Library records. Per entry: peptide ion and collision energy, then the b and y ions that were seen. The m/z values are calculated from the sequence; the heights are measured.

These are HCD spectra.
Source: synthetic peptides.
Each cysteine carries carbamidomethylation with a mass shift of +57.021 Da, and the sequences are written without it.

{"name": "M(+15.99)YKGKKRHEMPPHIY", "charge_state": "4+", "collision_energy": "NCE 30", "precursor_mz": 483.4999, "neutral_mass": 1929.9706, "mass": [182.081, 295.165, 311.106, 313.668, 349.196, 393.862, 432.224, 435.890, 436.561, 468.241, 479.259, 498.266, 500.592, 512.239, 523.290, 529.277, 540.965, 546.278, 583.973, 587.811, 595.319, 624.317, 626.330, 653.331, 654.338, 701.858, 718.385, 746.896, 750.384, 757.370, 818.914], "I": [37.01, 26.00, 1.00, 16.00, 2.00, 1.00, 7.00, 52.00, 14.00, 58.98, 30.00, 5.00, 39.99, 2.00, 6.00, 10.00, 7.00, 100.00, 8.00, 4.00, 8.00, 1.00, 43.99, 17.00, 7.00, 2.00, 3.00, 1.00, 10.00, 2.00, 7.00], "ion": ["y1", "y2", "b2", "y5^2", "b8^3", "y9^3", "y3", "b10^3", "y10^3", "b11^3", "y11^3", "y12^3", "b12^3", "y8^2", "b8^2", "y4", "y13^3", "b13^3", "b14^3", "b9^2", "y14^3", "b5", "y5", "b10^2", "y10^2", "b11^2", "y11^2", "y12^2", "b12^2", "y6", "b13^2"]}

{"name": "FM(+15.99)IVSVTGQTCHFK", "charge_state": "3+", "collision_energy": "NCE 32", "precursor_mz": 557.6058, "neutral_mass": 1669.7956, "mass": [147.113, 294.181, 295.111, 346.663, 408.195, 410.692, 431.240, 439.203, 489.727, 507.264, 539.261, 582.777, 591.271, 594.296, 632.311, 688.853, 692.318, 762.371, 820.377, 877.398, 978.446, 1077.515, 1164.547, 1263.615], "I": [16.00, 25.00, 87.99, 7.00, 36.01, 3.00, 21.00, 17.00, 41.99, 14.00, 13.00, 43.99, 25.00, 16.00, 33.01, 24.00, 54.98, 5.00, 18.01, 91.99, 100.00, 16.00, 60.99, 11.00], "ion": ["y1", "y2", "b2", "y5^2", "b3", "y6^2", "y3", "y7^2", "y8^2", "b4", "y9^2", "y10^2", "y4", "b5", "y11^2", "y12^2", "y5", "y13^2", "y6", "y7", "y8", "y9", "y10", "y11"]}

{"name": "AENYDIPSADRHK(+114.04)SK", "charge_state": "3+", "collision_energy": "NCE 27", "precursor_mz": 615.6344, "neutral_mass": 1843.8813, "mass": [201.087, 234.145, 315.130, 476.283, 478.193, 521.773, 570.299, 593.220, 613.342, 626.841, 684.355, 765.887, 769.443, 822.908, 887.429, 1042.539, 1139.592], "I": [32.01, 2.00, 13.00, 2.00, 2.00, 2.00, 93.02, 3.00, 1.00, 40.99, 75.00, 48.00, 2.00, 100.00, 4.00, 1.00, 16.00], "ion": ["b2", "y2", "b3", "y3", "b4", "y8^2", "y9^2", "b5", "y4", "y10^2", "y11^2", "y12^2", "y5", "y13^2", "y14^2", "y8", "y9"]}

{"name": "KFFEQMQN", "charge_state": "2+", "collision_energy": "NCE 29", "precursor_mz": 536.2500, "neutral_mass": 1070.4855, "mass": [133.061, 261.119, 276.171, 340.674, 392.160, 423.239, 680.340, 811.381, 939.439], "I": [100.00, 17.00, 7.00, 6.00, 6.00, 12.00, 36.01, 30.00, 18.99], "ion": ["y1", "y2", "b2", "b5^2", "y3", "b3", "b5", "b6", "b7"]}

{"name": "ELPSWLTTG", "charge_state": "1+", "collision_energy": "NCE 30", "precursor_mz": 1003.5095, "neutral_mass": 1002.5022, "mass": [177.087, 243.134, 278.135, 340.187, 427.219, 613.298, 726.382, 761.383, 827.430], "I": [9.00, 39.99, 20.00, 9.00, 22.00, 100.00, 40.99, 95.02, 11.00], "ion": ["y2", "b2", "y3", "b3", "b4", "b5", "b6", "y7", "b7"]}

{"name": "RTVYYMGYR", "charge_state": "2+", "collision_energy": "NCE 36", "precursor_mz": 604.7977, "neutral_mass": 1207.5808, "mass": [175.119, 357.224, 395.204, 520.288, 526.244, 683.351, 689.308, 814.392, 852.371, 871.413, 951.439, 1034.476, 1052.487], "I": [100.00, 4.00, 6.00, 9.00, 8.00, 24.00, 18.01, 10.00, 36.01, 35.01, 30.00, 17.00, 47.00], "ion": ["y1", "b3", "y3", "b4", "y4", "b5", "y5", "b6", "y6", "b7", "y7", "b8", "y8"]}